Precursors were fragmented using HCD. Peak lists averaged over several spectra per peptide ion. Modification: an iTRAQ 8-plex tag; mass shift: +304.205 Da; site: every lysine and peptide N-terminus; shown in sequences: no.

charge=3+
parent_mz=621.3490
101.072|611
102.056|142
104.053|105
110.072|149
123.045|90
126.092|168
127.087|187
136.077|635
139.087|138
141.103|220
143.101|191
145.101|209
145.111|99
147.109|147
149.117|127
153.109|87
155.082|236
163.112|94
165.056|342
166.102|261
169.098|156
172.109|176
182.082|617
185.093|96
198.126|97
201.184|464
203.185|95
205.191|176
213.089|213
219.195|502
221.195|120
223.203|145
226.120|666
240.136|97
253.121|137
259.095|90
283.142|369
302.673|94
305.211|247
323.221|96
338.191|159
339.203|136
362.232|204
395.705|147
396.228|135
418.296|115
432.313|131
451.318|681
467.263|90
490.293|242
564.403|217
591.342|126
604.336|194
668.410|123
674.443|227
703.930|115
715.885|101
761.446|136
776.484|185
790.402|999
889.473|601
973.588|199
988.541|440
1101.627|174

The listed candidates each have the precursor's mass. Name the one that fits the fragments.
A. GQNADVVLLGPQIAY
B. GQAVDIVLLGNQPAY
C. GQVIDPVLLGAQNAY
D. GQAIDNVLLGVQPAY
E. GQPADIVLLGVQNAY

A, i.e. GQNADVVLLGPQIAY.

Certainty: 99%
Peak labels:
* 182.082 = y1 +Y
* 253.121 = y2 +A
* 973.588 = y9
* 362.232 = b1 +G
* 490.293 = b2 +Q
* 604.336 = b3 +N
* 790.402 = b5 +AD
* 889.473 = b6 +V
* 988.541 = b7 +V
* 1101.627 = b8 +L
* 283.142 = internal-GPQ
* 339.203 = internal-PQI
* 396.228 = internal-LGPQ
* 101.072 = Imm-Q
* 136.077 = Imm-Y
* 305.211 = whole tag